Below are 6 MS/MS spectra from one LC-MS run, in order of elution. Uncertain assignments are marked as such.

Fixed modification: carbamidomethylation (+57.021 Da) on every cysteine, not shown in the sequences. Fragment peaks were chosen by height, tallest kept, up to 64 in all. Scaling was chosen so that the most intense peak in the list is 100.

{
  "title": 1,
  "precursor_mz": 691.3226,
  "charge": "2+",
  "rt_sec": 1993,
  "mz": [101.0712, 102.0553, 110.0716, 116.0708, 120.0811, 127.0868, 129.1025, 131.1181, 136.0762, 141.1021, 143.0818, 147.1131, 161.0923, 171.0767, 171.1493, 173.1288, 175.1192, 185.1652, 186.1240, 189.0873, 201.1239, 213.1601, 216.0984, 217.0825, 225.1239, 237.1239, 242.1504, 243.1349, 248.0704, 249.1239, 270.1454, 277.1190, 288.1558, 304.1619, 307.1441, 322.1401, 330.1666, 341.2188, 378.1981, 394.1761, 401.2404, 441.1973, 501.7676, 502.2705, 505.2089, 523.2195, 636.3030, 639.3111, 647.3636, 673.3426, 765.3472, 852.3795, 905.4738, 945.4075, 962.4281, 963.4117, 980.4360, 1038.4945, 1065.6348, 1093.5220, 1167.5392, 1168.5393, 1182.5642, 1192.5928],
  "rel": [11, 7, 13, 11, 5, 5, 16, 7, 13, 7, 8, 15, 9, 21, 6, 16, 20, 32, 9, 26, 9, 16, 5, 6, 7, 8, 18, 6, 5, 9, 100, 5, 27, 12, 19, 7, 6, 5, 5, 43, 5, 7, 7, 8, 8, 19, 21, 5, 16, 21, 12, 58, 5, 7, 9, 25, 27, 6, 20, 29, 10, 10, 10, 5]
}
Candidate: STVLQSELESCK isolated at M+1
Probability: 0.90
Runners-up: nothing close
Modifications: only the fixed ones; Neutral mass: 1380.631 Da (M+1 peak); Residues the ladder does not order: S1-T2
What each peak is:
101.0712 → Imm-Q
102.0553 → Imm-E
129.1025 → y1-H2O
147.1131 → y1
161.0923 → a2
171.0767 → b2-H2O
173.1288 → int(TV-CO)
185.1652 → int(VL-CO)
189.0873 → b2
201.1239 → int(TV)
213.1601 → int(VL)
216.0984 → int(QS)
217.0825 → int(SE)
225.1239 → int(EL-H2O)
242.1504 → int(LQ)
243.1349 → int(EL)
248.0704 → int(SC)
270.1454 → b3-H2O
288.1558 → b3
307.1441 → y2
330.1666 → int(SEL)
341.2188 → int(VLQ)
394.1761 → y3
401.2404 → b4
505.2089 → y4-H2O
523.2195 → y4
636.3030 → y5
765.3472 → y6
852.3795 → y7
962.4281 → y8-H2O
963.4117 → y8-NH3
980.4360 → y8
1093.5220 → y9
1192.5928 → y10

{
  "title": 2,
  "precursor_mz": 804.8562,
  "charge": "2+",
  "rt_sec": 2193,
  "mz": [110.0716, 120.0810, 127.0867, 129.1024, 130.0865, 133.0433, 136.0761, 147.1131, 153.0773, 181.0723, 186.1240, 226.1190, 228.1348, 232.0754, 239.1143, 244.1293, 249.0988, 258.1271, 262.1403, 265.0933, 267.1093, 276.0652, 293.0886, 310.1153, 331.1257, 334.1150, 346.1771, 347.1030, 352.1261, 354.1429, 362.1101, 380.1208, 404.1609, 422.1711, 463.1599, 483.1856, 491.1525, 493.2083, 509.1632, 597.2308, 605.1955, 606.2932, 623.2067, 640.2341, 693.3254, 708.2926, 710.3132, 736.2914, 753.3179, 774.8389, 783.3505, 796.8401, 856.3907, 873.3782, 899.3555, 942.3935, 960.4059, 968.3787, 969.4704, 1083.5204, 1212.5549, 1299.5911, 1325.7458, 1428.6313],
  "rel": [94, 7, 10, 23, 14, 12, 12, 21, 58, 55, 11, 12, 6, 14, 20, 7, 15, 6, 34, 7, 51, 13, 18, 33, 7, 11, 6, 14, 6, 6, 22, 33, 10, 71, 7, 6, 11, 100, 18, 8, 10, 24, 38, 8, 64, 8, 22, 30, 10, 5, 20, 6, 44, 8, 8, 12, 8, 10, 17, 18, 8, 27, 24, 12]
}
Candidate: [+43.0058]-HESENLYSIACDK
Probability: 0.99
Runners-up: nothing close
Modifications: carbamylation on the N-terminus; Neutral mass: 1607.698 Da; Residues the ladder does not order: none
What each peak is:
110.0716 → Imm-H
129.1024 → y1-H2O
130.0865 → y1-NH3
133.0433 → Imm-C(cam)
136.0761 → Imm-Y
147.1131 → y1
153.0773 → a1
181.0723 → b1
228.1348 → int(NL)
232.0754 → int(AC)
244.1293 → y2-H2O
262.1403 → y2
276.0652 → int(CD)
310.1153 → b2
331.1257 → int(SEN)
347.1030 → int(ACD)
404.1609 → y3-H2O
422.1711 → y3
493.2083 → y4
606.2932 → y5
623.2067 → b5-NH3
640.2341 → b5
693.3254 → y6
736.2914 → b6-NH3
753.3179 → b6
856.3907 → y7
899.3555 → b7-NH3
969.4704 → y8
1083.5204 → y9
1212.5549 → y10
1299.5911 → y11
1428.6313 → y12

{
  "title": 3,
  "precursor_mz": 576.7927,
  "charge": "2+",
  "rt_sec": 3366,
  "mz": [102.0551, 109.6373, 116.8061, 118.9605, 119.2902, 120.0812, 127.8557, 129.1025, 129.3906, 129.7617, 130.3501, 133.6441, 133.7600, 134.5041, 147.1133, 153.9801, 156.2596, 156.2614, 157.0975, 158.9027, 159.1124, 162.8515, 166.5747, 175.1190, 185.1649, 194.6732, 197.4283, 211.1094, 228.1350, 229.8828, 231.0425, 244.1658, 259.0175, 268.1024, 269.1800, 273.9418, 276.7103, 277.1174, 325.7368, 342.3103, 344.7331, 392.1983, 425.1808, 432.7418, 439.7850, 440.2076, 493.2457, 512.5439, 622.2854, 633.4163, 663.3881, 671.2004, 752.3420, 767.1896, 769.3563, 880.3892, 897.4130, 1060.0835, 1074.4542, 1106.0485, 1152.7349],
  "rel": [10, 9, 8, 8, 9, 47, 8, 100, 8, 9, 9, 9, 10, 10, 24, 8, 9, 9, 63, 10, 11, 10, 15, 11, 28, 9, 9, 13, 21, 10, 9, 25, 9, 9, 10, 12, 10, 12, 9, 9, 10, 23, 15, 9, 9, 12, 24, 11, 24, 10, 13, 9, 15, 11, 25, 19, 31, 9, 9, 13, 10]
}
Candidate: [+43.0058]-LVQFETNMK
Probability: 0.99
Runners-up: nothing close
Modifications: carbamylation on the N-terminus; Neutral mass: 1151.571 Da; Residues the ladder does not order: N7-M8
What each peak is:
102.0551 → Imm-E
120.0812 → Imm-F
129.1025 → a1
147.1133 → y1
157.0975 → b1
228.1350 → int(VQ)
277.1174 → int(FE)
392.1983 → y3
440.2076 → y7-H2O^2
493.2457 → y4
622.2854 → y5
769.3563 → y6
880.3892 → y7-NH3
897.4130 → y7

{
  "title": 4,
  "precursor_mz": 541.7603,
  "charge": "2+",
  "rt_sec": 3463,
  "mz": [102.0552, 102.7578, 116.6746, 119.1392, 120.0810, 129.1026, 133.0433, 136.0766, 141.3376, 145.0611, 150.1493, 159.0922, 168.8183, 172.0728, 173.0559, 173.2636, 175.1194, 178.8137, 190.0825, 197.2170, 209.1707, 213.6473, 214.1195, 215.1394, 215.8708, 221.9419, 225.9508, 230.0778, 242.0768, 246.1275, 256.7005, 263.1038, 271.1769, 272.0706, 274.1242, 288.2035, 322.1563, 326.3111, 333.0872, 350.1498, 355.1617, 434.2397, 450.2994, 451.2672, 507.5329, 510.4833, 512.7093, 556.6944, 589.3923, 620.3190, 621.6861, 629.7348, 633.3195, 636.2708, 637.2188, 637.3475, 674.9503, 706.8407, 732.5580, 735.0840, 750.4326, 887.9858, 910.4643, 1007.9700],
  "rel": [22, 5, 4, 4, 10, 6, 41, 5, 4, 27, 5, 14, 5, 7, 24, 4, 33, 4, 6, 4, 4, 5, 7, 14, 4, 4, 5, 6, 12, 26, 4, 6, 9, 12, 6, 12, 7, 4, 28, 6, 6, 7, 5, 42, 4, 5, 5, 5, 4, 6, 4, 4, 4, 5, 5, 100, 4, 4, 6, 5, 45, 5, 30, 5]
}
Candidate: [+43.0058]-ECIWYIR
Probability: 0.99
Runners-up: nothing close
Modifications: carbamylation on the N-terminus; Neutral mass: 1081.506 Da; Residues the ladder does not order: none
What each peak is:
102.0552 → Imm-E
133.0433 → Imm-C(cam)
136.0766 → Imm-Y
145.0611 → a1
159.0922 → Imm-W
173.0559 → b1
175.1194 → y1
246.1275 → int(CI-CO)
271.1769 → y2-NH3
274.1242 → int(CI)
288.2035 → y2
322.1563 → int(WY-CO)
333.0872 → b2
350.1498 → int(WY)
434.2397 → y3-NH3
451.2672 → y3
620.3190 → y4-NH3
637.3475 → y4
750.4326 → y5
910.4643 → y6

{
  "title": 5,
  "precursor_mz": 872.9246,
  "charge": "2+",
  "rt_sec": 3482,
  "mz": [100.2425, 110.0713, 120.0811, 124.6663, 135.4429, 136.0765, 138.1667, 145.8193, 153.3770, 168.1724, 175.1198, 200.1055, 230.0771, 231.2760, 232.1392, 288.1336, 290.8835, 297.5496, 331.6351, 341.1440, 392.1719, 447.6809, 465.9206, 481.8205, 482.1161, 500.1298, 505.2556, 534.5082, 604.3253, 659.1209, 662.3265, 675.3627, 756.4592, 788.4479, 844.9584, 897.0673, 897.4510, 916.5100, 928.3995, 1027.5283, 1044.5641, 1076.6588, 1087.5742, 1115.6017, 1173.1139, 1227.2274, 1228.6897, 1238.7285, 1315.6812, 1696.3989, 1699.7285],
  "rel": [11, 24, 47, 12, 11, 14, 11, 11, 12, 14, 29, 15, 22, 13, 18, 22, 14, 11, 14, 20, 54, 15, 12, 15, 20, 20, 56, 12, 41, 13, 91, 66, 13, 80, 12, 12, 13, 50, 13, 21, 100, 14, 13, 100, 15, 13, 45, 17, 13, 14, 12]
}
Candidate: DGDN[+0.9840]NLAQQLAVLCGR
Probability: 0.50
Runners-up: DGDNN[+0.9840]LAQQLAVLCGR, probability 0.45
Neutral mass: 1743.835 Da
What each peak is for the leading candidate:
175.1198 → y1
200.1055 → int(AQ)
230.0771 → int(N[+0.9840]N)
232.1392 → y2
392.1719 → y3
500.1298 → b5-NH3
505.2556 → y4
604.3253 → y5
675.3627 → y6
788.4479 → y7
916.5100 → y8
1044.5641 → y9
1115.6017 → y10
1228.6897 → y11

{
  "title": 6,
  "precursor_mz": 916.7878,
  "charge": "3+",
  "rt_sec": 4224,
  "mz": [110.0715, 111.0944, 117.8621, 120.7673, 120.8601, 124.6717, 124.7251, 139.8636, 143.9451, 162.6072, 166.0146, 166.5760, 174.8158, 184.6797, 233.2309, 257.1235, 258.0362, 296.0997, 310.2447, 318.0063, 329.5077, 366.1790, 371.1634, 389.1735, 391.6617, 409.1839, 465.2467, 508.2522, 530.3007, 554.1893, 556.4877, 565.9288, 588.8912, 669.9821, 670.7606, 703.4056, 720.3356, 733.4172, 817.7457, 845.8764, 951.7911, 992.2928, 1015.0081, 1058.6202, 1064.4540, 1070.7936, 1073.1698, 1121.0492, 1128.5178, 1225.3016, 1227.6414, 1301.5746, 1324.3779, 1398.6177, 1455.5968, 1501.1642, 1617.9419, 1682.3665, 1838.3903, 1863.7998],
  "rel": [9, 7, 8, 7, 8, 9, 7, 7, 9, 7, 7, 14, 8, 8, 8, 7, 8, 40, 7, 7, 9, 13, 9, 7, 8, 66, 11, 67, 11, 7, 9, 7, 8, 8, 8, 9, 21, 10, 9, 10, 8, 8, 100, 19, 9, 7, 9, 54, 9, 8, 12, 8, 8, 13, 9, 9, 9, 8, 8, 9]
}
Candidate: [+43.0058]-DHLVPDPGCHYDQLIEINLSELK
Probability: 0.90
Runners-up: nothing close
Modifications: carbamylation on the N-terminus; Neutral mass: 2747.342 Da; Residues the ladder does not order: D1-H2, P5-D6, P7-L14, I15-I17, N18-K23
What each peak is:
110.0715 → Imm-H
296.0997 → b2
409.1839 → b3
508.2522 → b4
703.4056 → y6
720.3356 → b6
845.8764 → b14^2
1015.0081 → y17^2
1058.6202 → y9
1121.0492 → y19^2
1128.5178 → b19-NH3^2

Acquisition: The material is from Homo sapiens. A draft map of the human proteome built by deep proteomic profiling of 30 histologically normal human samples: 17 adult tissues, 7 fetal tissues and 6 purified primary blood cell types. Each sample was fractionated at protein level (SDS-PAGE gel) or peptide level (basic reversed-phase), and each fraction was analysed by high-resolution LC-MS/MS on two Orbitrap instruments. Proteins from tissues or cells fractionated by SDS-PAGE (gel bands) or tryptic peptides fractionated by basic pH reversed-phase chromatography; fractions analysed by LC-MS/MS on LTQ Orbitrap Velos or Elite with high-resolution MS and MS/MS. Experimental condition: clinical group: histologically normal; time: adult; material: kidney; extract: basic reversed-phase peptide fractionation; method: basic reversed-phase fractionation, LTQ Orbitrap Velos; fraction: 22. Proteolysis was carried out with trypsin. Tandem mass spectra were obtained by HCD.